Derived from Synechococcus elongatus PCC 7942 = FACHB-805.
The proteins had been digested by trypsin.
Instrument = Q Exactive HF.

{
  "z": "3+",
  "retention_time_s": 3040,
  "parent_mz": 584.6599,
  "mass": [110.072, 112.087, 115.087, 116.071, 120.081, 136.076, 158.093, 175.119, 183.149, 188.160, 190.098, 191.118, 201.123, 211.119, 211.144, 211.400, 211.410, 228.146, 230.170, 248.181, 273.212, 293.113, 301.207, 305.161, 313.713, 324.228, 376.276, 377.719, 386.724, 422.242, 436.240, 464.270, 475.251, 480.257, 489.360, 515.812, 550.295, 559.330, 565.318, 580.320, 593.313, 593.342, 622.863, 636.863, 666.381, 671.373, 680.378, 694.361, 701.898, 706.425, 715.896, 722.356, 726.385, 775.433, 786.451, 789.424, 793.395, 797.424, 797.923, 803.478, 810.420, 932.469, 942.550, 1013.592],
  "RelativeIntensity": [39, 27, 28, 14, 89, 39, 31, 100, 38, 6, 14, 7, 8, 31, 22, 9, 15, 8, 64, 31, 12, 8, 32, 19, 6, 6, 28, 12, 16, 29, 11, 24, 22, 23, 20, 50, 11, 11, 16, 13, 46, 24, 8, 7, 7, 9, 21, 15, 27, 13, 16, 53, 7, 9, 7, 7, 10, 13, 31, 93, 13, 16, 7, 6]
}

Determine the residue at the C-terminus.
That is arginine (R).

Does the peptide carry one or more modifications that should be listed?
Yes, this peptide carries a TMT 6/10/11-plex tag on the N-terminus.

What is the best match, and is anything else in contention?
(+229.16)-AYEEARPIISAFR
Estimated confidence: secure

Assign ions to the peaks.
112.087 is immonium R-NH3, 120.081 is immonium F, 136.076 is immonium Y, 158.093 is y1-NH3, 175.119 is y1, 183.149 is internal PI-CO, 201.123 is internal IS, 211.144 is internal PI, 228.146 is internal AR, 230.170 is whole tag, 273.212 is a1, 293.113 is internal YE, 301.207 is b1, 305.161 is y2-NH3, 324.228 is internal PII, 464.270 is b2, 475.251 is b6²⁺, 480.257 is y4, 515.812 is y9²⁺, 565.318 is a3, 580.320 is b8²⁺, 593.313 is b3, 593.342 is y5, 636.863 is b9²⁺, 671.373 is b10-H2O²⁺, 680.378 is b10²⁺, 694.361 is a4, 706.425 is y6, 715.896 is b11²⁺, 722.356 is b4, 726.385 is y12²⁺, 786.451 is y7-NH3, 789.424 is b12²⁺, 793.395 is b5, 803.478 is y7, 932.469 is b6-NH3, 942.550 is y8-NH3, 1013.592 is y9-NH3

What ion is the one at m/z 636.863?
The peak at m/z 636.863 comes from b9²⁺, that is, the first 9 residues (AYEEARPII), charge 2+.